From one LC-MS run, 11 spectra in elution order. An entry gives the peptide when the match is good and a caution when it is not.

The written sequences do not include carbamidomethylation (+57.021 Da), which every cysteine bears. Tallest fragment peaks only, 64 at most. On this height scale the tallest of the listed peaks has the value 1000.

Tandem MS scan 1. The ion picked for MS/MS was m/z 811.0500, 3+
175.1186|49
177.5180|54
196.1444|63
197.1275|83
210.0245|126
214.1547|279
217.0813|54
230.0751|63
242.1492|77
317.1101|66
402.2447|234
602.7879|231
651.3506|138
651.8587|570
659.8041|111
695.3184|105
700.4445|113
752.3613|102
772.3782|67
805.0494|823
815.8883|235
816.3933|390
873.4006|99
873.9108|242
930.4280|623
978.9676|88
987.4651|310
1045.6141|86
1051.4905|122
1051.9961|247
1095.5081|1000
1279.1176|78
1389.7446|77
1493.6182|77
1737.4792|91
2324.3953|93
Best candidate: QLSELNDQLADN[Deamidated]EDRTADVQR - favoured
Assignments: 175.1186 -> y1 | 214.1547 -> a2 | 242.1492 -> b2 | 402.2447 -> y3 | 602.7879 -> y10++ | 752.3613 -> y13++ | 805.0494 -> prec-H2O+++ | 816.3933 -> y14++ | 873.9108 -> y15++ | 978.9676 -> y17-NH3++ | 987.4651 -> y17++ | 1051.9961 -> y18++ | 1095.5081 -> y19++

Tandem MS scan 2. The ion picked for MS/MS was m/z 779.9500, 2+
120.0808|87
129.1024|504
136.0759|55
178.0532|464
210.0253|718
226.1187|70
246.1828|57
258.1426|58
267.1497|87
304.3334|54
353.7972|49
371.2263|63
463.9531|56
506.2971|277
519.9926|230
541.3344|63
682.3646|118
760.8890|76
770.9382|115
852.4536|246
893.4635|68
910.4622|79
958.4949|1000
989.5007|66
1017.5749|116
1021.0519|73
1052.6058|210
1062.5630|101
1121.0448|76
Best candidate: KAVELGLNVQPYVK as its M+1 isotope - uncertain
Assignments: 129.1024 -> y1-H2O | 136.0759 -> imm. Y | 246.1828 -> y2 | 506.2971 -> y4 | 541.3344 -> b5 | 770.9382 -> prec-NH3++ | 1017.5749 -> y9 | 1052.6058 -> b10

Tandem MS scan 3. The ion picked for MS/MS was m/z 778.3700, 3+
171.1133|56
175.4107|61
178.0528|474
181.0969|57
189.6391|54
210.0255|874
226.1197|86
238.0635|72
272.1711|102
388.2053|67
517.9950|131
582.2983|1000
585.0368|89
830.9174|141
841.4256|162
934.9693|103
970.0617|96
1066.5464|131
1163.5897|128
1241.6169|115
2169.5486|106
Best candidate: YQQPQVYMMPPQGQQQQPR as its M+1 isotope - uncertain
Assignments: 272.1711 -> y2 | 582.2983 -> y10++ | 841.4256 -> y7 | 1066.5464 -> y9 | 1163.5897 -> y10

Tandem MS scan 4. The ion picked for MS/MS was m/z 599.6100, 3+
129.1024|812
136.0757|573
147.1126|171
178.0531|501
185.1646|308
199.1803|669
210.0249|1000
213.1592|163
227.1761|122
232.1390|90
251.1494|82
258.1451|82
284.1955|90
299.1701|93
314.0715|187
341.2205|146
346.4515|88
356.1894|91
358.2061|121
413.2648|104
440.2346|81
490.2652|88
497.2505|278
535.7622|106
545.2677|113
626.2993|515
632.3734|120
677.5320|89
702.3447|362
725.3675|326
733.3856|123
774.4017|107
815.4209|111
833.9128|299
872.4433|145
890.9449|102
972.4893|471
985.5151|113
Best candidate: DDKSYVESFVEGAHGR as its M+1 isotope - probable
Modifications: none
Bonds covered: 6 of 15
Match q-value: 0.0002
Assignments: 136.0757 -> imm. Y | 232.1390 -> y2 | 440.2346 -> y4 | 497.2505 -> y5 | 626.2993 -> y6 | 725.3675 -> y7 | 872.4433 -> y8

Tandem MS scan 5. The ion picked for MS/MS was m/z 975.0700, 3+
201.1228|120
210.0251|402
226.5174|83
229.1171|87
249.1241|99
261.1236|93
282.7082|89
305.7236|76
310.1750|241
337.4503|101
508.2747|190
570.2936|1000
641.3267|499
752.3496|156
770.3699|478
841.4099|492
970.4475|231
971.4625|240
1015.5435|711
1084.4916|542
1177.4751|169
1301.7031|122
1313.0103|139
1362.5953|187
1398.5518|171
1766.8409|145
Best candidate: GFDLGNHFCEYGYDYNEAEAPYYK as its M+1 isotope - probable
Modifications: only the fixed ones
Bonds covered: 9 of 23
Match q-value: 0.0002
Assignments: 201.1228 -> int(DL-CO) | 229.1171 -> int(DL) | 261.1236 -> int(PY) | 310.1750 -> y2 | 570.2936 -> y4 | 641.3267 -> y5 | 770.3699 -> y6 | 841.4099 -> y7 | 970.4475 -> y8 | 1084.4916 -> y9 | 1177.4751 -> b10 | 1362.5953 -> y11

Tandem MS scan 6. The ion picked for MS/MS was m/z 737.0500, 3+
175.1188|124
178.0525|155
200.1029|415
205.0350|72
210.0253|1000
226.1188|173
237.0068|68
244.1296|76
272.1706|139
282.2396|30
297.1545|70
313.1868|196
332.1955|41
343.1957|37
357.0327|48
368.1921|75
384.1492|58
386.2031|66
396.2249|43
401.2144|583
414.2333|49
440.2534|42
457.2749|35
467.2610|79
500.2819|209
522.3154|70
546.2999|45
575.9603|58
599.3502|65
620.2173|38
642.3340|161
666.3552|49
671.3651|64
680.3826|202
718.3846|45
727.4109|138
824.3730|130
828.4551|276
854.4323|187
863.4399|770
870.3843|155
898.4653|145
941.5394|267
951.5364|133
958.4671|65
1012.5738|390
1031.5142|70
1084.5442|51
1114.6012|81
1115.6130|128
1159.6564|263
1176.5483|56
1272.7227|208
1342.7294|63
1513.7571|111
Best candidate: GSVVAAPNGN[Deamidated]GGLYSAISAHLPR - favoured; GSVVAAPN[Deamidated]GNGGLYSAISAHLPR - outside chance
Assignments for the leading candidate: 175.1188 -> y1 | 226.1188 -> b3-H2O | 244.1296 -> b3 | 272.1706 -> y2 | 343.1957 -> b4 | 384.1492 -> int(PNGN[Deamidated]) | 396.2249 -> b5-H2O | 414.2333 -> b5 | 467.2610 -> b6-H2O | 522.3154 -> y4 | 671.3651 -> y13++ | 680.3826 -> y6 | 854.4323 -> y17-NH3++ | 898.4653 -> y18++ | 951.5364 -> y9 | 1114.6012 -> y10 | 1513.7571 -> y15

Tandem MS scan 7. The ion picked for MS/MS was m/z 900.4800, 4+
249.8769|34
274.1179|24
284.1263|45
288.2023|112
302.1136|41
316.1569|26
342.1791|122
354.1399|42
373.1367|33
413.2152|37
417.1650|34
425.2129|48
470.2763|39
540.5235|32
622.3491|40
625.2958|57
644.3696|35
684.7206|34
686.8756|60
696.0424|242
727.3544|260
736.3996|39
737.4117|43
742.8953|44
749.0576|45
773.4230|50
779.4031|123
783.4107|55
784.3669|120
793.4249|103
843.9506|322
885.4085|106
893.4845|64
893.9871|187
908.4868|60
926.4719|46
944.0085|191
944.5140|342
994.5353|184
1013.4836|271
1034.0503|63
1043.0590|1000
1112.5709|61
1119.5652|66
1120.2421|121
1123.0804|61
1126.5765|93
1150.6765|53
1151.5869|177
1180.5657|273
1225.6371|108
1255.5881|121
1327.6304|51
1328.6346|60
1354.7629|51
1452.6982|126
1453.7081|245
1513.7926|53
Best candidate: LKPPFPADIGLFGCPTTVTNVETVAVAPTICRR as its M+1 isotope - probable
Modifications: only the fixed ones
Bonds covered: 12 of 32
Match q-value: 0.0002
Assignments: 284.1263 -> int(PAD) | 342.1791 -> int(PPF) | 413.2152 -> int(PFPA) | 470.2763 -> int(KPPF) | 622.3491 -> y11++ | 625.2958 -> int(PPFPAD) | 686.8756 -> y12++ | 736.3996 -> y13++ | 749.0576 -> y20+++ | 793.4249 -> y14++ | 843.9506 -> y15++ | 893.4845 -> y16++ | 893.9871 -> y16++ M+1 | 944.0085 -> y17++ | 944.5140 -> y17++ M+1 | 994.5353 -> y18++ | 1034.0503 -> y19-H2O++ | 1043.0590 -> y19++ | 1119.5652 -> y31+++ | 1123.0804 -> y20++ | 1151.5869 -> y21++ | 1513.7926 -> b14

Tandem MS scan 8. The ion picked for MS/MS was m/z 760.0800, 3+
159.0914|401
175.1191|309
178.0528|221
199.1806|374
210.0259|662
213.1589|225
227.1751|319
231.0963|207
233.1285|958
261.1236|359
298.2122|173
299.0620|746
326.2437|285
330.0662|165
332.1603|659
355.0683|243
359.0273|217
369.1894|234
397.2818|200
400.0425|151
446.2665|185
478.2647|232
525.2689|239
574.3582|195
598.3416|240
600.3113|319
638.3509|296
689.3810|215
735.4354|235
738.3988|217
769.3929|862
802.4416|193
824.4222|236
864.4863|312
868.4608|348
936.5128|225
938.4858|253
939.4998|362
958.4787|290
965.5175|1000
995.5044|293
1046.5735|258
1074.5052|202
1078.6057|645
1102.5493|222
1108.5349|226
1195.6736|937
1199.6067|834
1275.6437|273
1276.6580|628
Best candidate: NLPNHILYLPYAVMLSQYK as its M+1 isotope - secure
Modifications: none
Bonds covered: 9 of 18
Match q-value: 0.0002
Assignments: 332.1603 -> int(PYA) | 525.2689 -> y4 | 600.3113 -> y10++ | 638.3509 -> y5 | 689.3810 -> b6 | 738.3988 -> int(PNHILY) | 769.3929 -> y6 | 868.4608 -> y7 | 939.4998 -> y8 | 965.5175 -> b8 | 1078.6057 -> b9 | 1102.5493 -> y9 | 1199.6067 -> y10

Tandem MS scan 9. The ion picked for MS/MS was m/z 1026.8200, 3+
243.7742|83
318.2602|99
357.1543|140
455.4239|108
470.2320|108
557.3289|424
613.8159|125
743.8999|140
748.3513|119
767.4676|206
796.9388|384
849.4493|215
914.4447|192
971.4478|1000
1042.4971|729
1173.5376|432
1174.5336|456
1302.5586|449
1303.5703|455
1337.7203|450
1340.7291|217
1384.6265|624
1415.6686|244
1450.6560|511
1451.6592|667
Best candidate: VPLPGNWDDNPDKTLLEMAGFQFSTER as its M+1 isotope - favoured; VPLPGN[Deamidated]WDDNPDKTLLEMAGFQFSTER - outside chance; VPLPGNWDDN[Deamidated]PDKTLLEMAGFQFSTER - outside chance
Assignments for the leading candidate: 914.4447 -> y7 | 971.4478 -> y8 | 1042.4971 -> y9 | 1173.5376 -> y10 | 1174.5336 -> y10 M+1 | 1302.5586 -> y11 | 1303.5703 -> b12-NH3 | 1384.6265 -> y24++ | 1415.6686 -> y12

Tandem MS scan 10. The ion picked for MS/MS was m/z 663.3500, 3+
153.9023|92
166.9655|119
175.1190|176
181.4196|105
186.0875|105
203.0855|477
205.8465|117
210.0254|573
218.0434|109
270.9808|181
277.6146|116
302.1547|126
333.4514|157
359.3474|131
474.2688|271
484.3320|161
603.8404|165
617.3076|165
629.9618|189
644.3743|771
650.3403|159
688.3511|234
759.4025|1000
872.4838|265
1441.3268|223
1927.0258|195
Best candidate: MAVLAMALEGQIDGLDAIR as its M+1 isotope - secure
Modifications: none
Bonds covered: 9 of 18
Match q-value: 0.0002
Assignments: 175.1190 -> y1 | 186.0875 -> int(GQ) | 203.0855 -> b2 | 302.1547 -> b3 | 474.2688 -> y4 | 617.3076 -> b6 | 644.3743 -> y6 | 650.3403 -> y12++ | 688.3511 -> b7 | 759.4025 -> y7 | 872.4838 -> y8

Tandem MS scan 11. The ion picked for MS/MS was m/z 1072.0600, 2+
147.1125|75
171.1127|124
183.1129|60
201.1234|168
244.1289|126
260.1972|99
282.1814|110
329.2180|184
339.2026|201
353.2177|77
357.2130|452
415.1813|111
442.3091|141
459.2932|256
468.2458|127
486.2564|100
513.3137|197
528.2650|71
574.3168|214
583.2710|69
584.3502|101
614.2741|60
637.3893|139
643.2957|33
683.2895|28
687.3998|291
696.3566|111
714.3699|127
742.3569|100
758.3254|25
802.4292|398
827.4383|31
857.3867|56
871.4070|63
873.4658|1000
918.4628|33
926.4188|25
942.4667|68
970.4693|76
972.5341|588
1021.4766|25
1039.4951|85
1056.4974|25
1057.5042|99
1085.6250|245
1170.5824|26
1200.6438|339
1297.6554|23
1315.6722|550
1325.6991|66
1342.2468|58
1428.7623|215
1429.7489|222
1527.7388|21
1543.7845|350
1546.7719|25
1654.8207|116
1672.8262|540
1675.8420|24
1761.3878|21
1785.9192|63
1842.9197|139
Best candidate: ISVGIEDLDDLVADLDQALK as its M+1 isotope - secure
Modifications: none
Bonds covered: 17 of 19
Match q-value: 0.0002
Assignments: 147.1125 -> y1 | 171.1127 -> int(GI) | 183.1129 -> b2-H2O | 201.1234 -> b2 | 244.1289 -> int(SVG) | 260.1972 -> y2 | 282.1814 -> b3-H2O | 329.2180 -> a4 | 339.2026 -> b4-H2O | 357.2130 -> b4 | 415.1813 -> int(GIED) | 459.2932 -> y4 | 574.3168 -> y5 | 687.3998 -> y6 | 696.3566 -> b7-H2O | 714.3699 -> b7 | 802.4292 -> y7 | 827.4383 -> b8 | 873.4658 -> y8 | 942.4667 -> b9 | 972.5341 -> y9 | 1039.4951 -> b10-H2O | 1057.5042 -> b10 | 1085.6250 -> y10 | 1170.5824 -> b11 | 1200.6438 -> y11 | 1297.6554 -> y12-H2O | 1315.6722 -> y12 | 1428.7623 -> y13 | 1543.7845 -> y14 | 1654.8207 -> y15-H2O | 1672.8262 -> y15 | 1785.9192 -> y16 | 1842.9197 -> y17

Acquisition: The sample derives from Caenorhabditis elegans. About 4000 worms per sample lysed with a TissueLyser II, in-solution tryptic digestion, micro-SPE clean-up, LC-MS/MS on a Q Exactive. Conditions of this sample: material: whole worms; extract: tryptic digest of worm lysate. enzyme=trypsin. What were the spectra measured on? Q Exactive.